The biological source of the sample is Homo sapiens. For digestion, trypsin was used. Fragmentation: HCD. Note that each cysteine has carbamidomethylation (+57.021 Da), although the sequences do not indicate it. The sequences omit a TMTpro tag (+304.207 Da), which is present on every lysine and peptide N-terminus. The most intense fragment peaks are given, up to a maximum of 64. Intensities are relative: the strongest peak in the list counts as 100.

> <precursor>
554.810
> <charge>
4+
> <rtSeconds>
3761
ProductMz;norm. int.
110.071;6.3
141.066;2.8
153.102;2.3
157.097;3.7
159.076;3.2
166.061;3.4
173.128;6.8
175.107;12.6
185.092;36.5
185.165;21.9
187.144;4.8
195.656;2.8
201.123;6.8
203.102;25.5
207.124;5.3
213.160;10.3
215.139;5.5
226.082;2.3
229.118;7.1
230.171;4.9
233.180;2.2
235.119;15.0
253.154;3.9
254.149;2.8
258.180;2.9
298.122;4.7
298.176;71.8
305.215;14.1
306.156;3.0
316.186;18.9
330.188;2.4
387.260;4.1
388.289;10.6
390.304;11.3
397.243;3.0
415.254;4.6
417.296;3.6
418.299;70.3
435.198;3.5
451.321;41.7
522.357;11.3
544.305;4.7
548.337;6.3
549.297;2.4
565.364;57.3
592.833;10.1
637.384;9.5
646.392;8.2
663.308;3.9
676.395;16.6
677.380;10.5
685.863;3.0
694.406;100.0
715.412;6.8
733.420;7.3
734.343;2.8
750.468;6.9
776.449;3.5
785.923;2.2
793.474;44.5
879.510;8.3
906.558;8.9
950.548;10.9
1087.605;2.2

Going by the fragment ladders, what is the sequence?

The precursor ion (m/z 554.810, charge 4+) has a neutral mass of 2215.211 Da.

y series read C-terminus first; origin at water plus a proton (19.018):
y1 451.321: +432.303 = K(+304.21)
y2 522.357: +71.036 = A
y3 637.384: +115.027 = D
y4 750.468: +113.084 = L/I
y5 879.510: +129.042 = E
y6 950.548: +71.038 = A
y7 1087.605: +137.057 = H
From: last y ion; to: whole peptide (MH+); difference: 1128.61 = an open gap

Reading from the N-terminal end, the b series starts at a proton (1.007):
b1 418.299: +417.292 = L/I with the terminal +304.21
b3 646.392: +228.093 = a mass that would fit D + L/I, or E + V, or M + P, or N + N
b4 733.420: +87.028 = S

b 733.420 plus y 1087.605 differs from the neutral mass plus two protons by 396.20 = an open gap

Partial sequence: L[228.093]S[396.20]HAELDAK. L stands for leucine or isoleucine, which have the same mass.

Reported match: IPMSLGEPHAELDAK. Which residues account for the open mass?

- PM: calculated 228.093, observed 228.093
- LGEP: calculated 396.201, observed 396.20
Peptide mass: 2215.217 Da (calculated).

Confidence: 99%
Peak annotations:
y(1)+ +K 451.32
y(2)+ +A 522.36
y(3)+ +D 637.38
y(4)+ +L 750.47
y(5)+ +E 879.51
y(6)+ +A 950.55
y(7)+ +H 1087.61
y(7)++ 544.31
y(8)++ +P 592.83
y(10)++ +GE 685.86
y(12)++ +SL 785.92
b(1)+ +I 418.30
b(3)+ +PM 646.39
b(4)+ +S 733.42
b(4)-H2O+ 715.41
a(1)+ 390.30
internal PHA 306.16
internal EPHA 435.20
internal PHAELD 663.31
Imm-H 110.07
whole tag 305.22